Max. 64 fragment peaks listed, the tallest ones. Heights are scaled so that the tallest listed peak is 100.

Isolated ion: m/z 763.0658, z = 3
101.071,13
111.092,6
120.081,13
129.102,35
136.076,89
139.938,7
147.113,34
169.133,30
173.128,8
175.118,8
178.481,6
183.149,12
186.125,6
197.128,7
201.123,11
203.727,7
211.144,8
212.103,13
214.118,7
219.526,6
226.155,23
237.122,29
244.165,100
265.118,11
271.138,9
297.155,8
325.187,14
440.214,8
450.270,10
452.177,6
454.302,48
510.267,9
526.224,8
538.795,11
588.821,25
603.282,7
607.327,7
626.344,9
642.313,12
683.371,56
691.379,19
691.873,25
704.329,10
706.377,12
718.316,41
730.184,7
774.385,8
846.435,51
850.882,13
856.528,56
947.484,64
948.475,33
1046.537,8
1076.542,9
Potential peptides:
1) YTPVQQGPVGVNVTYGGDPIPK isolated at M+1: 0.90
Modified residues: none | Formula: C104H160N26O32 | Share of listed intensity explained: 63% | Bond coverage: 8 of 21 | Protein: Filamin-A (FLNA, P21333) | Observed mass: 2286.176 Da (M+1 peak)
Peak assignments:
ion	m/z
Imm-Q	101.071
y1-18	129.102
Imm-Y	136.076
y1	147.113
PV-28 internal	169.133
VT-28 internal	173.128
PI-28 internal	183.149
VN-28 internal	186.125
PV internal	197.128
VT internal	201.123
PI internal	211.144
VN internal	214.118
y2-18	226.155
a2	237.122
y2	244.165
b2	265.118
GVN internal	271.138
PVQ internal	325.187
y4	454.302
PVQQG internal	510.267
y6	626.344
y7	683.371
y8	846.435
y9	947.484

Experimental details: Species sampled: Homo sapiens. Experimental condition: fraction: 07. Proteolysis: trypsin. MS/MS fragmentation: HCD.